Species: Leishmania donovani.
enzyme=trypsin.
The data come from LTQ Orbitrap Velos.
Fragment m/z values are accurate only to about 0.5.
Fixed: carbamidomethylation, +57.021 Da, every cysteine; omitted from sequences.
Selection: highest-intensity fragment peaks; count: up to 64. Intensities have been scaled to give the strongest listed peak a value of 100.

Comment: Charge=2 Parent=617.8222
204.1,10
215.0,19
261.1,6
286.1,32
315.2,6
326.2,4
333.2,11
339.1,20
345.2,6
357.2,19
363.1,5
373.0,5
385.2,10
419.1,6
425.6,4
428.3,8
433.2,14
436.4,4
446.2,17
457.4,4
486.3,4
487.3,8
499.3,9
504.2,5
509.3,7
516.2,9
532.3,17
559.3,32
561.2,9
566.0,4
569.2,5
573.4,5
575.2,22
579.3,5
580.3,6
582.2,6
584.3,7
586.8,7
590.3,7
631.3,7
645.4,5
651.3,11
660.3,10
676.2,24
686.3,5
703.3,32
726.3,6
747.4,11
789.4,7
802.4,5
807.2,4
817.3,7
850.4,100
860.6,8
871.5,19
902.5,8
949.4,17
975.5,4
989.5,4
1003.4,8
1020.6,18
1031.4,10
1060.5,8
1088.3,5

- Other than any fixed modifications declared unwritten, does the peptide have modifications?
  None.

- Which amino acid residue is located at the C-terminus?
  The residue is lysine (K).

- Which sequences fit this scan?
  {"VDAVFQELEGK": "almost certain, 99%"}

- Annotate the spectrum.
  204.1 y2
333.2 y3
446.2 y4
575.2 y5
703.3 y6
850.4 y7
949.4 y8
1020.6 y9
215.0 b2
286.1 b3
385.2 b4
532.3 b5
660.3 b6
789.4 b7
902.5 b8
1031.4 b9
1088.3 b10
315.2 y3-H2O
686.3 y6-NH3
559.3 y10-H2O 2+
357.2 a4
504.2 a5
1060.5 a10

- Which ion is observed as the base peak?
  At m/z 850.4 the ion is y7, which denotes the last 7 residues (FQELEGK), charge 1+.

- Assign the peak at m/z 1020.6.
  mz=1020.6; ion=y9; description=the last 9 residues (AVFQELEGK), charge 1+

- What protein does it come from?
  Large ribosomal subunit protein P2 (ARP-1, O43940), residues 38 to 48 (not unique: other genes encoding it, 1).